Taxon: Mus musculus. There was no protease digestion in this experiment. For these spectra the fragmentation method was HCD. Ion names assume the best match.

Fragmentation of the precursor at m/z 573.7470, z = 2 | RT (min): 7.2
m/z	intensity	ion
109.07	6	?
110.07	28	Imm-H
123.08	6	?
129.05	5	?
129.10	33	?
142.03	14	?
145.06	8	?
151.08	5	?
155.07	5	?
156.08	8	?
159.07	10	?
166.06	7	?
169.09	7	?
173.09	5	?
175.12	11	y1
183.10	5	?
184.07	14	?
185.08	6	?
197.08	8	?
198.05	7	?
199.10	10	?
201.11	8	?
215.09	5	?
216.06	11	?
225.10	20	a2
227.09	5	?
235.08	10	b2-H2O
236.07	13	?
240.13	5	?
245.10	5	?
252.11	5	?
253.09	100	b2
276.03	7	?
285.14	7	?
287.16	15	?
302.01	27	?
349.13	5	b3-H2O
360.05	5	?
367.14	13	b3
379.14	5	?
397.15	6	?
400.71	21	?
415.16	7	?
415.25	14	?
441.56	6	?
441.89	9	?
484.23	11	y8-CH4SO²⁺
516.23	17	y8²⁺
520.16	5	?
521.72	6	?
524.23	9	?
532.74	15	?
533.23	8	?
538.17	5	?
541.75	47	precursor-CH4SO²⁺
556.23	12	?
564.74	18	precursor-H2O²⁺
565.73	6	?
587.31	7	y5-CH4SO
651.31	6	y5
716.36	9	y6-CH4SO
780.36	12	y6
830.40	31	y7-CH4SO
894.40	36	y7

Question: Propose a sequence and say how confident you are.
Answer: DHNEEM[+15.9949]VTR - 99%

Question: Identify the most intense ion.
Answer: The annotation at m/z 253.09 is b2, which stands for the first 2 residues (DH), charge 1+.

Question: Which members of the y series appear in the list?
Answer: y1, y5, y6, y7 and y8.

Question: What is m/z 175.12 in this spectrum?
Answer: You are looking at y1 at m/z 175.12, which corresponds to the last residue (R), charge 1+.